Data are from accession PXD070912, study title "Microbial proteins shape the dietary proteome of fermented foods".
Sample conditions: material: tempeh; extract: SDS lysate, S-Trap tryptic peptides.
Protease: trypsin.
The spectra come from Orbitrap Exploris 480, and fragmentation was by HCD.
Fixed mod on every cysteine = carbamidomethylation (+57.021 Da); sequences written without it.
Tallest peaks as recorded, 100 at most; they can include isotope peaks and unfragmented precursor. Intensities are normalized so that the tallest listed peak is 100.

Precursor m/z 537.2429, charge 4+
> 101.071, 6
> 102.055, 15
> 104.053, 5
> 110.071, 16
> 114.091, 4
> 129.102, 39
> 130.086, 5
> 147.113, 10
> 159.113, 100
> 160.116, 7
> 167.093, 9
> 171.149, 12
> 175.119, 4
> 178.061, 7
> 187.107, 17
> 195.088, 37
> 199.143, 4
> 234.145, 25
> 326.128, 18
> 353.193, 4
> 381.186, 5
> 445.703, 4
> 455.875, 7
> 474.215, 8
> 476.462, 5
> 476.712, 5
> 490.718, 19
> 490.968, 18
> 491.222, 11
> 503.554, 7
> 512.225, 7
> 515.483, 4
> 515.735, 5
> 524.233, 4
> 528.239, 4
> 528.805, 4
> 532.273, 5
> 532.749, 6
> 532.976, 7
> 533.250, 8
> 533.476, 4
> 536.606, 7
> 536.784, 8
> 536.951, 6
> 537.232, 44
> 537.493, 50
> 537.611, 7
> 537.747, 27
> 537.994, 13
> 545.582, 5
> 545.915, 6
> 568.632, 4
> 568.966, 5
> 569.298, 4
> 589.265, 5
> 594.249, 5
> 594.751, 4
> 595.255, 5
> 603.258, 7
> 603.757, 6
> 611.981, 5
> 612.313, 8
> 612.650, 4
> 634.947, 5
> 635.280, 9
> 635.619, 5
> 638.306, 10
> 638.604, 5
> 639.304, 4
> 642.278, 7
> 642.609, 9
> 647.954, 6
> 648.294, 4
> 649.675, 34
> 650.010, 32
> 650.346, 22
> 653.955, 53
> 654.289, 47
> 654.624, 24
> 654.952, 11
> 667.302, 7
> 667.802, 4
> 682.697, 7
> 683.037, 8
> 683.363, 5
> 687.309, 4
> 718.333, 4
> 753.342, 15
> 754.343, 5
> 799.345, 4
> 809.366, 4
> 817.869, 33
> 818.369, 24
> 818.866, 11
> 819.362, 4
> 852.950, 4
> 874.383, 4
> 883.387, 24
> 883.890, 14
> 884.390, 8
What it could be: {"SVGHMP[Oxidation]STKEEGHDFQESK": 0.95, "SVGHM[Oxidation]PSTKEEGHDFQESK": 0.05}
Formula: C89H136N26O34S; Error: -0.4 ppm; Intensity explained: 64%; Cleavages seen: 14 of 18; Cleavage: one end was not made by the enzyme; Order not fixed by the main ion series: P6-T8, F15-Q16
Assignments under the best match: 159.113 (a_2), 653.955 (y_17(3+)), 654.289 (y_17(3+) M+1), 129.102 (y_1-H2O), 195.088 (int. GH), 817.869 (y_14(2+)), 234.145 (y_2), 883.387 (y_15(2+)), 818.369 (y_14(2+) M+1), 654.624 (y_17(3+) M+2), 490.718 (y_17(4+)), 490.968 (y_17(4+) M+1), 326.128 (int. GHM), 187.107 (b_2), 110.071 (Imm-H), 102.055 (Imm-E), 753.342 (y_6), 883.890 (y_15(2+) M+1), 491.222 (y_17(4+) M+2), 654.952 (y_17(3+) M+3), 818.866 (y_14(2+) M+2), 638.306 (y_5), 147.113 (y_1), 635.280 (y_16(3+) M+1), 167.093 (int. GH-CO), 884.390 (y_15(2+) M+2), 474.215 (y_8(2+)), 503.554 (b_14(3+)), 603.258 (y_10(2+)), 512.225 (b_5), 667.302 (y_11(2+)), 160.116 (a_2 M+1), 101.071 (Imm-Q), 545.915 (y_14(3+) M+1), 603.757 (y_10(2+) M+1), 130.086 (y_1-NH3), 589.265 (y_15(3+)), 595.255 (b_16(3+)), 104.053 (Imm-M), 515.735 (y_18(4+) M+1), 635.619 (y_16(3+) M+2), 476.462 (y_16(4+)), 545.582 (y_14(3+)), 476.712 (y_16(4+) M+1), 754.343 (y_6 M+1), 634.947 (y_16(3+)), 381.186 (b_4), 594.249 (y_10-H2O(2+)), 819.362 (y_14(2+) M+3), 809.366 (y_14-NH3(2+)), 515.483 (y_18(4+)), 594.751 (y_10-H2O(2+) M+1), 445.703 (y_7(2+)), 639.304 (y_5 M+1), 667.802 (y_11(2+) M+1), 874.383 (y_15-H2O(2+)), 353.193 (a_4)